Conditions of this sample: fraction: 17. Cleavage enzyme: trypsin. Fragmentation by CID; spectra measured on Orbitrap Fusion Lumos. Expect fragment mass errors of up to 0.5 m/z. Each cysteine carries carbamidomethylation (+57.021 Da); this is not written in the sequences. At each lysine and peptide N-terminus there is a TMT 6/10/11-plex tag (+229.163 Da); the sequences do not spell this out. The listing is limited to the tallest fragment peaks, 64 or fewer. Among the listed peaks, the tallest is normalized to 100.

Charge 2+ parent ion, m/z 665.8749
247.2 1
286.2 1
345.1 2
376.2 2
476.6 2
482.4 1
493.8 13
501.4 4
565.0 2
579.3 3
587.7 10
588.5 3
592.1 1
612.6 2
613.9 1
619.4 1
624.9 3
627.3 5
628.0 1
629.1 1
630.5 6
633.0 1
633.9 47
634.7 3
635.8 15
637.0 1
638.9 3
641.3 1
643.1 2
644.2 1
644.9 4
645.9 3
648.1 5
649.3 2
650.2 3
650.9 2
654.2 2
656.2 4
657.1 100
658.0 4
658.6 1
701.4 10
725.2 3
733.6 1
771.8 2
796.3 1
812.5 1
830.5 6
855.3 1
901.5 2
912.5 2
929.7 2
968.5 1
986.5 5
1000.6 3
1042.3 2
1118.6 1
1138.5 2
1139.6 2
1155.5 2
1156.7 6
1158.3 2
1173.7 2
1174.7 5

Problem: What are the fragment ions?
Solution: y5 = 701.4, y6 +E = 830.5, y7 +R = 986.5, y7 2+ = 493.8, b1 +D = 345.1, b2 +R = 501.4, b3 +E = 630.5, b5 +LW = 929.7, b7 +VQ = 1156.7, a5 = 901.5, a6 = 1000.6, prec-H2O 2+ = 657.1

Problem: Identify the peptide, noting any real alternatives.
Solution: DRELWVQR, probability 0.99